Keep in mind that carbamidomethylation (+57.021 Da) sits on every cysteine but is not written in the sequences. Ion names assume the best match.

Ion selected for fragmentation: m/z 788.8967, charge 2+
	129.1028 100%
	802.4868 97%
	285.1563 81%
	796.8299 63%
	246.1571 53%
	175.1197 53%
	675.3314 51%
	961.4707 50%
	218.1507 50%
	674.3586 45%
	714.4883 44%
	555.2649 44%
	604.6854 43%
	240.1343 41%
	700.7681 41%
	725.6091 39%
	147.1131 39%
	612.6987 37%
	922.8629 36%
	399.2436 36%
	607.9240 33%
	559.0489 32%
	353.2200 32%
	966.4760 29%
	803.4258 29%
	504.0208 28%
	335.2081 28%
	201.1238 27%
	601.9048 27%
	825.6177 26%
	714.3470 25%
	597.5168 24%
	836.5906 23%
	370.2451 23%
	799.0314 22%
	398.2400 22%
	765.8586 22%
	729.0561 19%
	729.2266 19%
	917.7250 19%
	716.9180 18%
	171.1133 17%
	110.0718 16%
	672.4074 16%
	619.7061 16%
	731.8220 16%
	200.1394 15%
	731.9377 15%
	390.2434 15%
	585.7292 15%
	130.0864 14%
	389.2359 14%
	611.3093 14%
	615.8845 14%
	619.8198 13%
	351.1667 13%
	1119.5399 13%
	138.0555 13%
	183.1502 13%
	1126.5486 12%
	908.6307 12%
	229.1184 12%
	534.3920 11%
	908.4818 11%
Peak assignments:
129.1028 → y1-H2O
130.0864 → y1-NH3
147.1131 → y1
200.1394 → y2-H2O
201.1238 → y2-NH3
218.1507 → y2
240.1343 → b2
335.2081 → b3-H2O
353.2200 → b3
611.3093 → b5
675.3314 → y6
803.4258 → y7
Ranking:
  (-17.03)-QKLEEYKAEQEAK (0.99)
Modifications: cyclisation to pyroglutamate on the N-terminus
Formula: C69H109N17O25
Calculated monoisotopic mass: 1575.7781 Da
Precursor error: +0.5 ppm
Explained intensity: 23%
Backbone bonds with an ion: 7 of 12
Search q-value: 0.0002
From protein: Uncharacterized protein (Tb10.70.6570, Q38C95)
Order not fixed by the main ion series: Q1-K2, A8-E11

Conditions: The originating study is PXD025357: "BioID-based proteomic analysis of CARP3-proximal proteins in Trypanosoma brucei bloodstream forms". Source species: Trypanosoma brucei. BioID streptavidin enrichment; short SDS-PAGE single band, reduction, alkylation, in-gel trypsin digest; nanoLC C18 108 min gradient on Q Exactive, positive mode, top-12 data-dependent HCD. Conditions of this sample: material: cells; time: bloodstream form. Protease for the digest: trypsin. Instrument used: Q Exactive. Processing: isotope clusters collapsed and converted to charge 1; other peaks left as measured.